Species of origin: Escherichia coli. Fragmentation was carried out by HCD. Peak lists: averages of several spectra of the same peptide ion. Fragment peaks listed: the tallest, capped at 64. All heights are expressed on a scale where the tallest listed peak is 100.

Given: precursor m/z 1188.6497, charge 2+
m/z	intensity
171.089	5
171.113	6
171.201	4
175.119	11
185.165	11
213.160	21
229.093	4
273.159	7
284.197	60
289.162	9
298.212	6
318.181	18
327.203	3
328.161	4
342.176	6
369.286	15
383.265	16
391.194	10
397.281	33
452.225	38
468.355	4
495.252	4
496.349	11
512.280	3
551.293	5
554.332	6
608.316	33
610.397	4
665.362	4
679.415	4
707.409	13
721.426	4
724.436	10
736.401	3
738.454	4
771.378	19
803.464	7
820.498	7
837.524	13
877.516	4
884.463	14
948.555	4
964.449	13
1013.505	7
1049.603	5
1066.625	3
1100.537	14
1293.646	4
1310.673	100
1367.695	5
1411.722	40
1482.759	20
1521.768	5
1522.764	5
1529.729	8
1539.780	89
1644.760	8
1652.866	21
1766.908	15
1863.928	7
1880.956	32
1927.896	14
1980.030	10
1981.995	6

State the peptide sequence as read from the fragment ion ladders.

The 2+ precursor at m/z 1188.6497 corresponds to a neutral mass of 2375.285 Da.

Series: y; read from: C-terminus; start: water plus a proton (19.018):
y1 175.119: +156.101 = R
y2 289.162: +114.043 = N
y3 452.225: +163.063 = Y
y4 551.293: +99.068 = V
y5 608.316: +57.023 = G
y6 771.378: +163.062 = Y
y7 884.463: +113.085 = L/I
y8 1013.505: +129.042 = E
y9 1100.537: +87.032 = S
y11 1310.673: +210.136 = maybe L/I + P; order not shown
y12 1411.722: +101.049 = T
y13 1482.759: +71.037 = A
y14 1539.780: +57.021 = G
y15 1652.866: +113.086 = L/I
y16 1766.908: +114.042 = N
y17 1880.956: +114.048 = N
y18 1980.030: +99.074 = V
Whole peptide (MH+) minus the last y ion: 396.26 = an unassigned stretch

b-ion series, N-terminus onward, starting at 1.007 (a proton):
b2 213.160: +212.153 = maybe L/I + V; order not shown
b3 284.197: +71.037 = A
b4 397.281: +113.084 = L/I
b5 496.349: +99.068 = V
b6 610.397: +114.048 = N
b7 724.436: +114.039 = N
b8 837.524: +113.088 = L/I
b ion 1066.625: +229.101 = maybe Q + T; order not shown

Partial sequence: {212.153}ALVNNLGAT{210.136}SELYGVYNR. L stands for leucine or isoleucine, which have the same mass.

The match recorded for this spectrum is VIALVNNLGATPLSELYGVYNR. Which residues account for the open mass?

212.153: VI, 212.152 by calculation
210.136: PL, 210.137 by calculation
Calculated mass 2375.285 Da; observed 2375.285 Da.

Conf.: near certain
What each peak is: {"y1": 175.119, "y2": 289.162, "y3": 452.225, "y4": 551.293, "y5": 608.316, "y6": 771.378, "y7": 884.463, "y8": 1013.505, "y9": 1100.537, "y11": 1310.673, "y12": 1411.722, "y13": 1482.759, "y14": 1539.780, "y15": 1652.866, "y16": 1766.908, "y17": 1880.956, "y18": 1980.030, "b2": 213.160, "b3": 284.197, "b4": 397.281, "b5": 496.349, "b6": 610.397, "b7": 724.436, "b8": 837.524, "b11": 1066.625, "y11-NH3": 1293.646, "y14-H2O": 1521.768, "y14-NH3": 1522.764, "y17-NH3": 1863.928, "b7-NH3": 707.409, "b8-NH3": 820.498, "b9-NH3": 877.516, "b10-NH3": 948.555, "b11-NH3": 1049.603, "a2": 185.165, "a4": 369.286, "a5": 468.355, "internal LG": 171.113, "internal NN": 229.093, "internal IAL": 298.212, "internal LVN": 327.203, "internal VNN": 328.161, "internal NNL": 342.176}